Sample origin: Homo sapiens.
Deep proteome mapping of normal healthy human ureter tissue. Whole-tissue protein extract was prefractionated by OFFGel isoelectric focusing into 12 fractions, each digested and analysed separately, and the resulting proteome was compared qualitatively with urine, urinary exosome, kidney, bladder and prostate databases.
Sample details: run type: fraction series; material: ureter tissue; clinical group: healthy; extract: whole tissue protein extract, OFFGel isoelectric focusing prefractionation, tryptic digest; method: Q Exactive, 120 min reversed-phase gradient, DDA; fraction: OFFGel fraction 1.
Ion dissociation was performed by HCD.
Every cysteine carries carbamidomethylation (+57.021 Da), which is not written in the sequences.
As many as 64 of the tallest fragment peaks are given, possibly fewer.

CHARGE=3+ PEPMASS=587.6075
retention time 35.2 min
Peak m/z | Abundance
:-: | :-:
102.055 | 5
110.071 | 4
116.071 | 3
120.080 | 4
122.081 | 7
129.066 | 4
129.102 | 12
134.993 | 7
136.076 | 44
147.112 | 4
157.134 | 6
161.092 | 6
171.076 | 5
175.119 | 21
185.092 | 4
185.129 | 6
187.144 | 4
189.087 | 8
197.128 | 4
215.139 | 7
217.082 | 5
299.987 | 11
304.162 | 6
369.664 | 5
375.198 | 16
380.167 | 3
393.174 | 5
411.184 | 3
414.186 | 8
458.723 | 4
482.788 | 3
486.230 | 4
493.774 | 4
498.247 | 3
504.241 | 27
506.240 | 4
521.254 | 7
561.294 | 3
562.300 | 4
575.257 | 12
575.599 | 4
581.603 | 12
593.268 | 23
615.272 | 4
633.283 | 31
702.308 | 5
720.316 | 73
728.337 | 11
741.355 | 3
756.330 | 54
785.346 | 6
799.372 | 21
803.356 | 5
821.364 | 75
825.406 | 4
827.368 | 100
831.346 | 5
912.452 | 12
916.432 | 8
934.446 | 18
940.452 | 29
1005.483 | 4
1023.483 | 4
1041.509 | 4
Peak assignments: 175.119 y1 +R, 304.162 y2 +E, 375.198 y3 +A, 504.241 y4 +E, 633.283 y5 +E, 720.316 y6 +S, 821.364 y7 +T, 411.184 y7^2+, 934.446 y8 +L, 1005.483 y9 +A, 506.240 b4, 593.268 b5 +S, 756.330 b6 +Y, 827.368 b7 +A, 414.186 b7^2+, 940.452 b8 +L, 1041.509 b9 +T, 521.254 b9^2+, 486.230 y4-H2O, 615.272 y5-H2O, 702.308 y6-H2O, 803.356 y7-H2O, 916.432 y8-H2O, 458.723 y8-H2O^2+, 575.257 b5-H2O, 369.664 b6-H2O^2+, 1023.483 b9-H2O, 785.346 b14-NH3^2+, 728.337 a6, 799.372 a7, 912.452 a8, 581.603 precursor-H2O^3+, 157.134 AL-CO internal, 161.092 TS-CO internal, 171.076 TS-H2O internal, 185.129 AL internal, 187.144 LT-CO internal, 189.087 TS internal, 197.128 LT-H2O internal, 215.139 LT internal, 217.082 SE internal, 102.055 E immonium, 136.076 Y immonium
Ranking:
1) RYEGSYALTSEEAER	99%
Matched intensity: 88%
Bonds covered: 11 of 14
Precursor neutral mass: 1759.801 Da